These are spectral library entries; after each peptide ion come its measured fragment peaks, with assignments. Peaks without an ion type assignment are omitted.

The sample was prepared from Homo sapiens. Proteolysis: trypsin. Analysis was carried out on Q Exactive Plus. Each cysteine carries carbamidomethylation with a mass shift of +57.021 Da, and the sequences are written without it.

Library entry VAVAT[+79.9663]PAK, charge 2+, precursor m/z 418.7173
#1 129.102 28 y1-H2O
#2 130.084 10 y1-NH3
#3 141.102 4 int(PA-CO)
#4 143.118 100 a2
#5 147.113 25 y1
#6 153.103 3 b2-H2O
#7 169.097 4 int(PA)
#8 171.113 78 b2
#9 218.149 11 y2
#10 284.675 3 y6-H3PO4++
#11 297.193 5 y3-H2O
#12 315.202 99 y3
#13 398.239 78 y4-H3PO4
#14 469.277 88 y5-H3PO4
#15 567.255 28 y5
#16 568.344 78 y6-H3PO4
#17 639.382 96 y7-H3PO4
#18 666.320 43 y6
#19 737.358 41 y7
Match confidence: secure, 99%

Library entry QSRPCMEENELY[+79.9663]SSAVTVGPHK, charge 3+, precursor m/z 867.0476
#1 130.085 2 y1-NH3
#2 216.042 36 imm(Y(ph))
#3 226.083 15 int(EN-H2O)
#4 235.118 13 int(PH)
#5 244.092 18 int(EN)
#6 258.089 6 int(PC)
#7 266.160 6 y2-H2O
#8 284.171 19 y2
#9 292.138 5 int(GPH)
#10 329.122 3 int(LY[+79.9663]-CO)
#11 355.172 5 b3-NH3
#12 357.120 18 int(LY[+79.9663])
#13 363.213 5 y3-H2O
#14 372.198 20 b3
#15 381.224 29 y3
#16 420.232 5 y4-H2O
#17 438.245 79 y4
#18 445.188 6 b7++
#19 509.706 5 b8++
#20 537.316 24 y5
#21 557.720 13 b9-H2O++
#22 558.218 17 b9-NH3++
#23 566.726 29 b9++
#24 612.255 14 b5-NH3
#25 622.240 60 b10-H2O++
#26 631.250 64 b10++
#27 638.360 90 y6
#28 669.824 14 y12++
#29 678.784 19 b11-H2O++
#30 687.787 8 b11++
#31 737.428 56 y7
#32 743.294 15 b6-NH3
#33 760.323 17 b6
#34 808.465 38 y8
#35 872.336 21 b7-NH3
#36 889.360 31 b7
#37 895.494 49 y9
#38 982.528 100 y10
#39 1018.404 43 b8
#40 1132.444 27 b9
#41 1225.555 69 y11
#42 1244.466 31 b10-NH3
#43 1261.488 51 b10
#44 1357.538 10 b11-NH3
Match confidence: secure, 98%